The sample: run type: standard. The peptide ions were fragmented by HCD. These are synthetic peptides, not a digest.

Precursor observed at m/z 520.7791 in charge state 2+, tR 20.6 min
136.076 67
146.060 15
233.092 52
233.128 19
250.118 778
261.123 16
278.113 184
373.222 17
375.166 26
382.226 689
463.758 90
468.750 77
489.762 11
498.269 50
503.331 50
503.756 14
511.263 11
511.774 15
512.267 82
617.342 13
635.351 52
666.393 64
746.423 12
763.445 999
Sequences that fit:
1. NYPYSLRK (prob. 0.98)
Mods: none; Molecular formula: C48H73N13O13; Precursor error: -1.4 ppm; Bonds covered: 4 of 7; Measured neutral mass: 1039.544 Da
Peak identities: 136.076 is imm Y; 233.128 is int(YP-CO); 250.118 is a2; 261.123 is int(YP); 278.113 is b2; 373.222 is y6-H2O++; 375.166 is b3; 382.226 is y6++; 463.758 is y7++; 503.331 is y4; 511.774 is prec-H2O++; 512.267 is prec-NH3++; 617.342 is int(PYSLR); 666.393 is y5; 746.423 is y6-NH3; 763.445 is y6